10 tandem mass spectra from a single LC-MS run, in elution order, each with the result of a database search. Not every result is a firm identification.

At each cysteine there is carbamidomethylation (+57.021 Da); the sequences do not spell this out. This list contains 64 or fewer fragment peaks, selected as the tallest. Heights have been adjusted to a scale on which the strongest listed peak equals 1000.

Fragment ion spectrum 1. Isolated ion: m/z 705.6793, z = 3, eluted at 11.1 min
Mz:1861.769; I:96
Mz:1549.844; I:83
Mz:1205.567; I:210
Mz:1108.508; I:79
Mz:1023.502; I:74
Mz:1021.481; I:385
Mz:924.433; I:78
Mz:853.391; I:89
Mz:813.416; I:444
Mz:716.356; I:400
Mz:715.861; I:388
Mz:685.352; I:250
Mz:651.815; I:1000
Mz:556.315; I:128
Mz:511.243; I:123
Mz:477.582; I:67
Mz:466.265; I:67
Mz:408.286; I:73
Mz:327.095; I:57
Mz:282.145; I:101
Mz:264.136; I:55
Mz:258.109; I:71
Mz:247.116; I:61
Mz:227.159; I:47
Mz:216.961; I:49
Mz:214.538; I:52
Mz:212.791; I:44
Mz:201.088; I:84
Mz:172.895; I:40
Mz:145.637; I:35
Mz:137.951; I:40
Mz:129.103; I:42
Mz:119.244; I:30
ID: KEAVGAEQPPSPASTSSQESK [90%]
Formula: C87H143N25O36
Monoisotopic mass: 2114.0128 Da
From protein: SH3 and cysteine-rich domain-containing protein (STAC, Q99469)
Observed mass: 2114.016 Da
Order taken from the database: K1-A6, S14-K21
Ion assignments: 651.815: y13(2+) | 813.416: b8 | 1021.481: y10 | 685.352: b7 | 1205.567: y12 | 556.315: b6 | 511.243: y10(2+) | 282.145: internal PPS | 853.391: y8 | 201.088: internal EA | 1108.508: y11 | 924.433: y9 | 258.109: internal EQ | 264.136: internal PPS-18 | 129.103: y1-18

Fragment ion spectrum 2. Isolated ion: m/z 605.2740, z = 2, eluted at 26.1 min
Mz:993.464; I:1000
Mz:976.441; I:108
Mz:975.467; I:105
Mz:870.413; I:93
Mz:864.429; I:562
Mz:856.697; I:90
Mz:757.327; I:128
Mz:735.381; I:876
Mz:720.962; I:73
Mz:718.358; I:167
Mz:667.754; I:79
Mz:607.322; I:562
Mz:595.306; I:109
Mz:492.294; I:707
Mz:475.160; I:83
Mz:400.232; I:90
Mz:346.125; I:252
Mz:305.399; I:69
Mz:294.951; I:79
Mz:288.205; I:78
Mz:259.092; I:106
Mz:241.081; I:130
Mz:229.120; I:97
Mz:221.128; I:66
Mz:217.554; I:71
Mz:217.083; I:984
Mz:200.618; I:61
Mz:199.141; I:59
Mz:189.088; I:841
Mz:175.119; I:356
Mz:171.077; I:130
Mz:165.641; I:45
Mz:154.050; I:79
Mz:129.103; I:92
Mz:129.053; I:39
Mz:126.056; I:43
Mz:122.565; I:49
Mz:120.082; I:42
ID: SEEEQDGFIR [99%]
Formula: C50H76N14O21
Monoisotopic mass: 1208.5309 Da
From protein: SH3 and cysteine-rich domain-containing protein (STAC, Q99469)
Observed mass: 1208.533 Da
Order taken from the database: S1-E2, G7-F8
Ion assignments: 993.464: y8 | 217.083: b2 | 735.381: y6 | 189.088: a2 | 492.294: y4 | 607.322: y5 | 864.429: y7 | 175.119: y1 | 346.125: b3 | 718.358: y6-17 | 241.081: internal EE-18 | 976.441: y8-17 | 259.092: internal EE | 288.205: y2 | 120.082: F immonium

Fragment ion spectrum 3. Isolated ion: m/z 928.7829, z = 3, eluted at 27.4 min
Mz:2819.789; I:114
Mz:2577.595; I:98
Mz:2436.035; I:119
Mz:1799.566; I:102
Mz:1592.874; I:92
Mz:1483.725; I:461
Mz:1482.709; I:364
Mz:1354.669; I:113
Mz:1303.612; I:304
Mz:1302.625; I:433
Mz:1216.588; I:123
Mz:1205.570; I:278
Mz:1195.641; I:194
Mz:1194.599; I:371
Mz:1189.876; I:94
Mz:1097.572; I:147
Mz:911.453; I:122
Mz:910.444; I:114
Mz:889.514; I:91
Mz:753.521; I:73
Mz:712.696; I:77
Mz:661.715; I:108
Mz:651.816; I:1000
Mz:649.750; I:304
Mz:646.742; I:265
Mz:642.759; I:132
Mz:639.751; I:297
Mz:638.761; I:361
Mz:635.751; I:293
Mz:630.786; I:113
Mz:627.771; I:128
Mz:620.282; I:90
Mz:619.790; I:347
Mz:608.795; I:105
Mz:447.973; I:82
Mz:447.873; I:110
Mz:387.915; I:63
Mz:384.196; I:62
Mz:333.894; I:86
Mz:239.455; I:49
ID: [+42.0106]-STQDPLFPGYGPQCPVDLAGPPCLR [45%]
Observed mass: 2783.327 Da
Ion assignments: 1483.725: y13 13C | 1302.625: b12 | 1482.709: y13 | 1205.570: b11 | 1097.572: y10 | 911.453: b8-18 13C | 910.444: b8-18 | 1354.669: y12

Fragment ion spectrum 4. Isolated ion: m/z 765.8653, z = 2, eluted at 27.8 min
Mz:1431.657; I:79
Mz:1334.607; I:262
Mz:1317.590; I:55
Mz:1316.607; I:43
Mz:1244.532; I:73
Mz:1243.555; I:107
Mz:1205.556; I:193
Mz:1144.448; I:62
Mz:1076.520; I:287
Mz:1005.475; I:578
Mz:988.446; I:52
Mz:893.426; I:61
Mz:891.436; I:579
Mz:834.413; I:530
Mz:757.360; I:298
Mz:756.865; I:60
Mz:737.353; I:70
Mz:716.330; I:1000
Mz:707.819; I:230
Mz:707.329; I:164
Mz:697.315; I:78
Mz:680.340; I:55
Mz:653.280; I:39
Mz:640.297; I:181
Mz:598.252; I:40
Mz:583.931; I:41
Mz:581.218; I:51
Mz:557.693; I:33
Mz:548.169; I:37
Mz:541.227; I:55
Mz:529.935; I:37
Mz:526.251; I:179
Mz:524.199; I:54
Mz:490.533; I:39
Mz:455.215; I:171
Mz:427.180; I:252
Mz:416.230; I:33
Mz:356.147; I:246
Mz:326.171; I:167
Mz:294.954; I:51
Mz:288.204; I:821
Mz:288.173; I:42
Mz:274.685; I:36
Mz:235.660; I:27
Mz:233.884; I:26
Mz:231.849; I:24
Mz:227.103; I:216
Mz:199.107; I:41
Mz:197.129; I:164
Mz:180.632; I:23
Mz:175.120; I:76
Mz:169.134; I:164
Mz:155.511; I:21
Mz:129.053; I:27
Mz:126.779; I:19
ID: VPEEANGPGGGYDLR [99%]
Formula: C65H99N19O24
Monoisotopic mass: 1529.7110 Da
From protein: SH3 and cysteine-rich domain-containing protein (STAC, Q99469)
Observed mass: 1529.716 Da
Order taken from the database: G10-D13
Ion assignments: 716.330: y14(2+) | 288.204: y2 | 891.436: y9 | 1005.475: y10 | 834.413: y8 | 757.360: parent-17(2+) | 1076.520: y11 | 1334.607: y13 | 356.147: internal PEE | 707.819: y14-17(2+) | 227.103: internal PE | 1205.556: y12 | 640.297: b6 | 526.251: b5 | 455.215: b4 | 326.171: b3 | 169.134: a2 | 197.129: b2 | 707.329: y14-18(2+) | 1431.657: y14 | 697.315: b7 | 175.120: y1 | 737.353: y7 | 756.865: parent-18(2+) | 680.340: y6 | 1317.590: y13-17 | 541.227: internal PEEAN | 988.446: y10-17 | 1316.607: y13-18 | 199.107: internal PE-28 | 598.252: internal PEEANG

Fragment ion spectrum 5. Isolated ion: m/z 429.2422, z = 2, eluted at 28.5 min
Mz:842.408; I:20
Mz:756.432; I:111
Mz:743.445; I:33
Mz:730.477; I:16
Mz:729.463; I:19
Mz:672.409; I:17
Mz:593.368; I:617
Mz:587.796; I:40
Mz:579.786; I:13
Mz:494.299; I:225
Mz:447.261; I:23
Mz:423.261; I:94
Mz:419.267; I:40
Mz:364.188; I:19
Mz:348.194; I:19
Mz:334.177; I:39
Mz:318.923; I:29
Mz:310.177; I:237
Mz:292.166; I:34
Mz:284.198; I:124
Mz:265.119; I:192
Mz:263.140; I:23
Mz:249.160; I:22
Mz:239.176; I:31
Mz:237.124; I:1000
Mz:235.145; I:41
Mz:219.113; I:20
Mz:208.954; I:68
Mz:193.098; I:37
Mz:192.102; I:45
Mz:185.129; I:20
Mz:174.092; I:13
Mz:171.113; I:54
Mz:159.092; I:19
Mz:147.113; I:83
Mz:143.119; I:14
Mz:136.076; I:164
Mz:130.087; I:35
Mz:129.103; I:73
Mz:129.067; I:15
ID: TYVALYK [99%]
Formula: C42H64N8O11
Monoisotopic mass: 856.4695 Da
From protein: SH3 and cysteine-rich domain-containing protein (STAC, Q99469)
Observed mass: 856.470 Da
Order taken from the database: none
Ion assignments: 237.124: a2 | 593.368: y5 | 310.177: y2 | 494.299: y4 | 265.119: b2 | 136.076: Y immonium | 284.198: internal VAL | 756.432: y6 | 423.261: y3 | 147.113: y1 | 129.103: y1-18 | 171.113: internal VA | 235.145: internal YV-28 | 334.177: internal YVA | 130.087: y1-17 | 292.166: y2-18 | 447.261: internal YVAL | 263.140: internal YV | 185.129: internal AL | 348.194: internal ALY | 364.188: b3 | 143.119: internal VA-28

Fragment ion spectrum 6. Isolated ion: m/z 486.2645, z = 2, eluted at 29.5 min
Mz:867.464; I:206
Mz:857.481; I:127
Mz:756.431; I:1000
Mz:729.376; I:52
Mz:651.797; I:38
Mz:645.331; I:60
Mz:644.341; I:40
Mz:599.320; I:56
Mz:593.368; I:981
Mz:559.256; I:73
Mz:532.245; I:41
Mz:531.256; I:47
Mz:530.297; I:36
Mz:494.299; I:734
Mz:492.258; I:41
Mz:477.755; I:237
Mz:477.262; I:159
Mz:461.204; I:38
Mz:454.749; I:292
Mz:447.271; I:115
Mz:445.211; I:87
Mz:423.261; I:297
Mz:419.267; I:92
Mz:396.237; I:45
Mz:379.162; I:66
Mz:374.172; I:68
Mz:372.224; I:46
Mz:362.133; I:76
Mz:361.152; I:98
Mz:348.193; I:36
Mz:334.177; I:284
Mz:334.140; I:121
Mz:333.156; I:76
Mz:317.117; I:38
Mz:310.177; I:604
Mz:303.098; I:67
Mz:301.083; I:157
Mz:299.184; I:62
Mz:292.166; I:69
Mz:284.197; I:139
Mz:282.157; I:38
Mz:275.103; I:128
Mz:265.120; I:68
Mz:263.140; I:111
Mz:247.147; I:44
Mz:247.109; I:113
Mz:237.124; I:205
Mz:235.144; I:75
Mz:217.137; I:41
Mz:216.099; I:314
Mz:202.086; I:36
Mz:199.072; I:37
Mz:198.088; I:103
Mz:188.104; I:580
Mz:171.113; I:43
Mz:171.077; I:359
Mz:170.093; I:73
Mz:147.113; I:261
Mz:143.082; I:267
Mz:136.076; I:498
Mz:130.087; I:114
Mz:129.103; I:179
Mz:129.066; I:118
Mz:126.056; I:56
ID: NTYVALYK [99%]
Formula: C46H70N10O13
Monoisotopic mass: 970.5124 Da
From protein: SH3 and cysteine-rich domain-containing protein (STAC, Q99469)
Observed mass: 970.514 Da
Order taken from the database: none
Ion assignments: 756.431: y6 | 593.368: y5 | 494.299: y4 | 310.177: y2 | 188.104: a2 | 136.076: Y immonium | 216.099: b2 | 423.261: y3 | 334.177: internal YVA | 147.113: y1 | 477.755: parent-17(2+) | 237.124: internal TY-28 | 129.103: y1-18 | 477.262: parent-18(2+) | 284.197: internal VAL | 857.481: y7 | 130.087: y1-17 | 247.109: internal TY-18 | 263.140: internal YV | 198.088: b2-18 | 361.152: b3-18 | 362.133: b3-17 | 235.144: internal YV-28 | 292.166: y2-18 | 265.120: internal TY | 379.162: b3 | 645.331: b6-17 | 531.256: b5-18 | 171.113: internal VA | 532.245: b5-17 | 644.341: b6-18 | 461.204: b4-17 | 199.072: b2-17 | 348.193: internal ALY

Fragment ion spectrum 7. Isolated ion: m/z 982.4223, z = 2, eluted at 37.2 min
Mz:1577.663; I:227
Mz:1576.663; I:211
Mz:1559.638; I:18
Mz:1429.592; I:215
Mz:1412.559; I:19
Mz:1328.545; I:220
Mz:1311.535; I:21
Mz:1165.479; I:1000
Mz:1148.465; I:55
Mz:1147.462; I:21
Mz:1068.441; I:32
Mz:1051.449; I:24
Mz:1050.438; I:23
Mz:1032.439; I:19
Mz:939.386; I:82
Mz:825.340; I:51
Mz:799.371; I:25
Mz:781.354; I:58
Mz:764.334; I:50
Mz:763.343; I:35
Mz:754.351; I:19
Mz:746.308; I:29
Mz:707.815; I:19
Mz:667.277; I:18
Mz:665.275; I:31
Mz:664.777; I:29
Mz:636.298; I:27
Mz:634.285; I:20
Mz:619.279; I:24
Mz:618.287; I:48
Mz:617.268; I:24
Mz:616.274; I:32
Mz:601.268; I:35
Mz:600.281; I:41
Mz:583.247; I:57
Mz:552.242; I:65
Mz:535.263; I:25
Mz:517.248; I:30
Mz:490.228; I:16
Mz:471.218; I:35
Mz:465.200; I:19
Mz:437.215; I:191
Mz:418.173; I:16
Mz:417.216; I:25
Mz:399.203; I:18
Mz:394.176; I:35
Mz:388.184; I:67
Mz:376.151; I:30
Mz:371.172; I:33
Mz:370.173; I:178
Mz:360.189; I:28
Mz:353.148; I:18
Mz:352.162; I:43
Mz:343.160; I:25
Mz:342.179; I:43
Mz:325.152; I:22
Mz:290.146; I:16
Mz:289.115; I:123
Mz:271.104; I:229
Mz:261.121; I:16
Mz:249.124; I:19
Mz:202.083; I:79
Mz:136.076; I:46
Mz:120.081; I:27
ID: SNSVFTYPENGTDDFRD [99%]
Formula: C84H118N22O33
Monoisotopic mass: 1962.8232 Da
From protein: SH3 and cysteine-rich domain-containing protein (STAC, Q99469)
Observed mass: 1962.830 Da
Order taken from the database: S1-N2, P8-E9, G11-T12, R16-D17
Ion assignments: 1165.479: y10 | 271.104: b3-18 | 1577.663: y13 13C | 1328.545: y11 | 1429.592: y12 | 1576.663: y13 | 437.215: y3 | 370.173: b4-18 | 289.115: b3 | 939.386: y8 | 202.083: b2 | 388.184: b4 | 552.242: y4 | 781.354: b7-18 | 583.247: y10(2+) | 1148.465: y10-17 | 825.340: y7 | 618.287: b6-18 | 136.076: Y immonium | 665.275: y11(2+) 13C | 517.248: b5-18 | 664.777: y11(2+) | 360.189: a4 | 120.081: F immonium | 636.298: b6 | 799.371: b7 | 619.279: b6-17 | 1147.462: y10-18 | 249.124: internal FT | 1412.559: y12-17 | 1559.638: y13-17 | 667.277: y5 | 261.121: a3 | 290.146: y2

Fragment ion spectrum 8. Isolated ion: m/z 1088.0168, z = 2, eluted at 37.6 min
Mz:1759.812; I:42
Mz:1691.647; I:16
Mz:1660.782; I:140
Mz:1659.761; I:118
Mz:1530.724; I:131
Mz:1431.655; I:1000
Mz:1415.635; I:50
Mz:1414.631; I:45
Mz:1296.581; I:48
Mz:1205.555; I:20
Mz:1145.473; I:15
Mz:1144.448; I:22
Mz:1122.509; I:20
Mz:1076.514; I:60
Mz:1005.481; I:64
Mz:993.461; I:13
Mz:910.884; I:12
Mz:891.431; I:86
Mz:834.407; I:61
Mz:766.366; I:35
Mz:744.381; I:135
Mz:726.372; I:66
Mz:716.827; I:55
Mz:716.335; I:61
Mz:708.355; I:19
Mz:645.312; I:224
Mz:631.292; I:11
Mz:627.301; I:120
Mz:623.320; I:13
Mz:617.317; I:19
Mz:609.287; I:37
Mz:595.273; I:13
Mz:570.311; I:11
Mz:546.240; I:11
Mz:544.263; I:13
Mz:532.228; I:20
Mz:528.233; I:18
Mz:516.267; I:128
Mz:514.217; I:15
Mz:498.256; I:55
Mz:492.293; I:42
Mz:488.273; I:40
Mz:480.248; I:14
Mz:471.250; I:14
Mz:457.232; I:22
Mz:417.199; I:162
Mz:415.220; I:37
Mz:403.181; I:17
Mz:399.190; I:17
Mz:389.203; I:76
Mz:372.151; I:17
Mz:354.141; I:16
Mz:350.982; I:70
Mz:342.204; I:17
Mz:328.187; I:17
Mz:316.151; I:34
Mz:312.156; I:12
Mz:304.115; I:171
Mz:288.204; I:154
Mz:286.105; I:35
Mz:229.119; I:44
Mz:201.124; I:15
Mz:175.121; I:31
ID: TSDLVEVPEEANGPGGGYDLR [99%]
Formula: C92H143N25O36
Monoisotopic mass: 2174.0128 Da
From protein: SH3 and cysteine-rich domain-containing protein (STAC, Q99469)
Observed mass: 2174.019 Da
Order taken from the database: T1-D3, P8-E9, P14-G16, G17-D19
Ion assignments: 1431.655: y14 | 645.312: b6 | 304.115: b3 | 417.199: b4 | 288.204: y2 | 744.381: b7 | 1530.724: y15 | 516.267: b5 | 627.301: b6-18 | 1659.761: y16 | 891.431: y9 | 389.203: a4 | 726.372: b7-18 | 1005.481: y10 | 834.407: y8 | 716.335: y14(2+) | 1076.514: y11 | 498.256: b5-18 | 1415.635: y14-17 13C | 1414.631: y14-17 | 229.119: internal DL | 488.273: a5 | 415.220: internal SDLV | 286.105: b3-18 | 316.151: internal SDL | 175.121: y1 | 457.232: internal DLVE | 1205.555: y12 | 617.317: a6 | 328.187: internal DLV | 372.151: internal EANG | 399.190: b4-18 | 342.204: internal LVE | 201.124: internal DL-28 | 623.320: y5

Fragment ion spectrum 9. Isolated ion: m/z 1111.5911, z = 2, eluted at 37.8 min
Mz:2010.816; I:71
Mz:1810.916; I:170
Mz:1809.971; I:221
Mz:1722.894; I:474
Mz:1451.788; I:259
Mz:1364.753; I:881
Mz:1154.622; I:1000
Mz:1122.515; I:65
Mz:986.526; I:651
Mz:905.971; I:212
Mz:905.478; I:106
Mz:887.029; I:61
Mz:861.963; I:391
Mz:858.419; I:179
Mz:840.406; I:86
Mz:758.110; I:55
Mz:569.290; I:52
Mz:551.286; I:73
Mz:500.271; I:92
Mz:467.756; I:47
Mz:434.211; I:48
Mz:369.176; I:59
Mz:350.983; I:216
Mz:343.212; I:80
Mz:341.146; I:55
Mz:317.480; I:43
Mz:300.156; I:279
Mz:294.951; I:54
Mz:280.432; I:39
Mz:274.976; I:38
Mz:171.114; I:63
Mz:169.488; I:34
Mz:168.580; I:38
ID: VAEISPSSSPLPAPGSLTSTPAR [90%]
Formula: C96H160N26O34
Monoisotopic mass: 2221.1590 Da
From protein: SH3 and cysteine-rich domain-containing protein (STAC, Q99469)
Observed mass: 2221.168 Da
Order taken from the database: V1-A2, P6-S8, P10-L11, P12-A13, P14-T20, P21-R23
Ion assignments: 1154.622: y12 | 1364.753: y14 | 986.526: y10 | 1722.894: y18 | 861.963: y18(2+) | 300.156: b3 | 1451.788: y15 | 858.419: b9 | 905.478: y19(2+) | 500.271: b5 | 840.406: b9-18 | 343.212: y3 | 171.114: b2 | 569.290: y12-17(2+)

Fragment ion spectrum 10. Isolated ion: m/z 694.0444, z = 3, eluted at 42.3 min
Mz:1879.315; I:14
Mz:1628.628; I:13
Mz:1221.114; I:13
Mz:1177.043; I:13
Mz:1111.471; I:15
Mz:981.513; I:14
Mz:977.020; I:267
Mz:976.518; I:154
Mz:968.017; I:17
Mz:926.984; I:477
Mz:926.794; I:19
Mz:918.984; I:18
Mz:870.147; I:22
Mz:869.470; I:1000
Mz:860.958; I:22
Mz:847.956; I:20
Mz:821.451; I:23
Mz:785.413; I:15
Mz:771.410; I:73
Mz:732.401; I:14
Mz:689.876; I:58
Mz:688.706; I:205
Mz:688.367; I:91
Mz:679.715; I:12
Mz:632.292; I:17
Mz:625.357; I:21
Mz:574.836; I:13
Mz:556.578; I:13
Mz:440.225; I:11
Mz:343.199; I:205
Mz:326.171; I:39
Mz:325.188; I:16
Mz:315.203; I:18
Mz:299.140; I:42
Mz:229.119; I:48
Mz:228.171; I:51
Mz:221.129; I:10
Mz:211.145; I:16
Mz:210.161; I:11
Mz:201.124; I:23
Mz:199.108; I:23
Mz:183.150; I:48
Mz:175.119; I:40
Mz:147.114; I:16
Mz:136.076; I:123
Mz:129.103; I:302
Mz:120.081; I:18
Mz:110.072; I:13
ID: KVDPVYETLRFGTSLAQR [99%]
Formula: C93H150N26O28
Monoisotopic mass: 2079.1113 Da
From protein: SH3 and cysteine-rich domain-containing protein (STAC, Q99469)
Observed mass: 2079.111 Da
Order taken from the database: P4-V5, L9-F11, G12-Q17
Ion assignments: 869.470: y15(2+) | 926.984: y16(2+) | 977.020: y17(2+) 13C | 343.199: b3 | 688.706: parent-17(3+) 13C | 976.518: y17(2+) | 136.076: Y immonium | 688.367: parent-17(3+) | 771.410: y13(2+) | 689.876: y12(2+) | 228.171: b2 | 175.119: y1 | 326.171: b3-17 | 201.124: internal SL | 860.958: y15-17(2+) | 625.357: y11(2+) | 120.081: F immonium | 315.203: a3 | 211.145: b2-17 | 325.188: b3-18 | 732.401: y7 | 574.836: y10(2+) | 210.161: b2-18

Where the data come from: The sample was taken from Homo sapiens. Note that fragmentation was by HCD.